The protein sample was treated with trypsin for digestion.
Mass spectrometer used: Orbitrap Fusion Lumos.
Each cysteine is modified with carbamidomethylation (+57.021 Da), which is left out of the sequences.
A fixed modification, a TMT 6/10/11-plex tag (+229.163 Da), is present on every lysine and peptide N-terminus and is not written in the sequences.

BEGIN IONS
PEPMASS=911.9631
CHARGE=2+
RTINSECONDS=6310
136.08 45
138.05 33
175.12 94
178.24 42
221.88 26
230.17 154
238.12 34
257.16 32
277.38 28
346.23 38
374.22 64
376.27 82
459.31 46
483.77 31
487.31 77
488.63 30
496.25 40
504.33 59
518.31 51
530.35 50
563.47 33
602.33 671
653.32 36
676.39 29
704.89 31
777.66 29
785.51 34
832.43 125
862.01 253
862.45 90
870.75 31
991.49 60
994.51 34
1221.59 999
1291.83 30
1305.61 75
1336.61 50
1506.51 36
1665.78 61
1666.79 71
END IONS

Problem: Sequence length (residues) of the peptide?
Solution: A total of 14 residues.

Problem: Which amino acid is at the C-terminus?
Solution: Arginine, written R.

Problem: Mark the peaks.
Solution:
mz,ion
175.12,y1
518.31,y4
832.43,y7
1221.59,y10
1336.61,y11
374.22,b2
487.31,b3
602.33,b4
862.45,b6
991.49,b7
1305.61,b10
257.16,y2-17
346.23,a2
459.31,a3
136.08,Y immonium
230.17,intact tag

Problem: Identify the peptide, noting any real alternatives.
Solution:
  GSLDPYEGQEIMVR	0.99